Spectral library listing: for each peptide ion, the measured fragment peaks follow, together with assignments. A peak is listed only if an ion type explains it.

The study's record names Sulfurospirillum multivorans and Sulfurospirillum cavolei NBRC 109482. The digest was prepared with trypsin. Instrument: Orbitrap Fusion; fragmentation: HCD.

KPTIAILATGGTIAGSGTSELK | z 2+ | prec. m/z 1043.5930
129.102	155	y1-H2O
226.155	444	b2
260.197	223	y2
294.181	123	PTI-H2O internal
312.192	149	PTI internal
327.203	101	b3
383.229	329	PTIA internal
412.292	99	a4
440.287	307	b4
476.272	134	y4
496.313	214	PTIAI internal
511.324	457	b5
596.413	164	a6
609.397	99	PTIAIL internal
624.408	999	b6
634.341	202	y6
709.498	132	a7
721.373	125	y7
737.493	750	b7
778.395	468	y8
808.530	611	b8
849.432	441	y9
909.578	386	b9
962.515	152	y10
966.599	136	b10
1034.587	626	p-H2O^2+
1063.562	127	y11
1120.585	263	y12
1177.607	719	y13
1237.751	147	b13
1278.655	774	y14
1308.790	153	b14
1349.691	909	y15
1462.776	672	y16
1575.859	275	y17
1646.896	253	y18
Confidence: near certain, 99%

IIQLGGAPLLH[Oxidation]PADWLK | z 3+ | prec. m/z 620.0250
110.071	153	immonium H
129.102	271	y1-H2O
143.118	237	LG-CO internal
147.113	232	y1
159.092	692	immonium W
171.113	130	LG internal
183.149	154	PL-CO internal
199.181	530	a2
211.144	160	PL internal
214.155	128	IQ-CO internal
227.175	195	b2
228.134	124	LGG internal
242.150	167	IQ internal
260.197	135	y2
355.234	265	b3
477.282	182	PLLH[Oxidation] internal
603.337	999	y10^2+
729.394	328	y6
865.421	135	y7-NH3
882.448	185	y7
995.532	303	y8
1205.669	379	y10
Confidence: very likely, 90%

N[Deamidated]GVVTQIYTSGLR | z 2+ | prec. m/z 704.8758
136.076	235	immonium Y
173.056	75	b2
173.128	70	VT-CO internal
175.119	141	y1
201.123	154	VT internal
230.114	110	TQ internal
244.129	195	a3
272.124	786	b3
329.182	70	VTQ internal
371.193	111	b4
432.257	116	y4
533.305	199	y5
696.368	712	y6
809.453	498	y7
937.511	469	y8
1038.559	999	y9
1137.627	385	y10
Confidence: very likely, 95%